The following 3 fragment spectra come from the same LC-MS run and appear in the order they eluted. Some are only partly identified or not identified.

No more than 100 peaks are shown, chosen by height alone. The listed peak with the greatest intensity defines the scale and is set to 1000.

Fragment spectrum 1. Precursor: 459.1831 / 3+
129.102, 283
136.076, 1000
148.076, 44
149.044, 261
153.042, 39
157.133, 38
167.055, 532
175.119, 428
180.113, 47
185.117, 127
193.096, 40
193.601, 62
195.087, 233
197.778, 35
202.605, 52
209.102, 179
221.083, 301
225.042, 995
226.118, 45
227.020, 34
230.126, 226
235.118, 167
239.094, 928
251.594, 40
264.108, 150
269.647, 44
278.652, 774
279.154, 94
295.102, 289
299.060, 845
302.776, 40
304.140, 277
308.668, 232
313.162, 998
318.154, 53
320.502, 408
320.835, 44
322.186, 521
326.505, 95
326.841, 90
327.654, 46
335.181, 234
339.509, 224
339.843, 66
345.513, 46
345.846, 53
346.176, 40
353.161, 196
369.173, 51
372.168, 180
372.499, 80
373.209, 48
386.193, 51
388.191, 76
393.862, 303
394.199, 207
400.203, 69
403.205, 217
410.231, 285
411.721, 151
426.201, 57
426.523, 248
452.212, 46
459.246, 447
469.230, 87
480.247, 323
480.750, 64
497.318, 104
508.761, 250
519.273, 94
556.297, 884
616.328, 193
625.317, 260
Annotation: 136.08 Imm-Y, 175.12 y1, 193.10 a2, 230.13 y3++, 278.65 y4++, 279.15 y4++ isotope, 313.16 y5-H3PO4++, 322.19 y2, 426.20 y6++, 426.52 p-H3PO4+++, 556.30 y4, 625.32 y5-H3PO4
Peptide candidates:
#1 YGHS[+79.9663]KS[+79.9663]PHFR | 0.80
#2 Y[+79.9663]GHSKS[+79.9663]PHFR | 0.15
Protein's organism: Homo sapiens

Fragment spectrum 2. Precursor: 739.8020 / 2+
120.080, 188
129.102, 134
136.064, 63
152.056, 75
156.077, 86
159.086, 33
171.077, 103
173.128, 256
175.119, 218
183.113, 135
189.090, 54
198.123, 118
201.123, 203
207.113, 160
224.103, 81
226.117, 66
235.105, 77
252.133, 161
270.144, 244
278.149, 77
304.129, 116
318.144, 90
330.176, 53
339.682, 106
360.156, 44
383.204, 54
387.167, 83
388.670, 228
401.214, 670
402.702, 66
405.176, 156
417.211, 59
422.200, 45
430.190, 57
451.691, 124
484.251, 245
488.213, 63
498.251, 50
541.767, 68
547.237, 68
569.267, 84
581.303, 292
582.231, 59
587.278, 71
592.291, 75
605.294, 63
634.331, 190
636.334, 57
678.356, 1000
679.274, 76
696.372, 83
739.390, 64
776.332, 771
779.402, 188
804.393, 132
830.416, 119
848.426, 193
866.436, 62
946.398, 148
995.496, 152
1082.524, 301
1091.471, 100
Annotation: 120.08 Imm-F, 173.13 a2, 175.12 y1, 183.11 b2-H2O, 201.12 b2, 207.11 int(SF-CO), 235.11 int(SF), 270.14 b3-H2O, 339.68 y6-H3PO4++, 383.20 y3-H2O, 388.67 y6++, 401.21 y3, 417.21 b4-H2O, 430.19 y7-H2O++, 484.25 y4-H3PO4, 547.24 y9-H3PO4++, 581.30 y5-H3PO4, 582.23 y4, 605.29 b6-H3PO4, 678.36 y6-H3PO4, 679.27 y5, 776.33 y6, 779.40 y7-H3PO4, 946.40 y8-H3PO4
Peptide candidates:
#1 VTSFS[+79.9663]TPPT[+79.9663]PER | 0.50
#2 VTS[+79.9663]FSTPPT[+79.9663]PER | 0.40
Protein's organism: Homo sapiens

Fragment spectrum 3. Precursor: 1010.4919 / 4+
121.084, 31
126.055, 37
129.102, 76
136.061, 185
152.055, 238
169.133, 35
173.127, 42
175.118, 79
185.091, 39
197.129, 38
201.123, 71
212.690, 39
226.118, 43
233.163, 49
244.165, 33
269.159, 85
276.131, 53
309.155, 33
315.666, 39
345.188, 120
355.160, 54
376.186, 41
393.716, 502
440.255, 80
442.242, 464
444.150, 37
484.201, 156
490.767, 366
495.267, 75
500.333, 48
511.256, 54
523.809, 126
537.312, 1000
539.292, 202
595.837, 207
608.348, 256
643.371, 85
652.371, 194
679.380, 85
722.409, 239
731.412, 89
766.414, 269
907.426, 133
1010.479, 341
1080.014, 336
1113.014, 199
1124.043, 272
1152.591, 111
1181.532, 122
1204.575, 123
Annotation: 173.13 int(TV-CO), 175.12 y1, 185.09 int(SP), 201.12 int(TV), 269.16 y5++, 345.19 b7++, 393.72 b8++, 440.26 y4, 442.24 b9++, 490.77 b10++, 495.27 b5, 537.31 y5, 539.29 b11++, 595.84 b12++, 608.35 y6, 643.37 b13-H2O++, 652.37 b13++, 679.38 y7, 722.41 b15-H2O++, 731.41 b15++, 766.41 y8, 1113.01 y21++, 1152.59 y12
Peptide candidates:
#1 GSPPRPPPPPPLLGTVSS[+79.9663]PSSS[+79.9663]PTHLWTGEVSAAPPPAR | 0.40
#2 GSPPRPPPPPPLLGTVSS[+79.9663]PSS[+79.9663]SPTHLWTGEVSAAPPPAR | 0.10
#3 GSPPRPPPPPPLLGTVSS[+79.9663]PS[+79.9663]SSPTHLWTGEVSAAPPPAR | 0.05
#4 GSPPRPPPPPPLLGTVS[+79.9663]SPSSS[+79.9663]PTHLWTGEVSAAPPPAR | 0.05

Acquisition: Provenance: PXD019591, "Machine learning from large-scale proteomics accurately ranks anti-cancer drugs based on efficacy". The sample is from Homo sapiens. Conditions of this sample: material: cancer cell line. Protease: trypsin. For these measurements the instrument was Q Exactive Plus.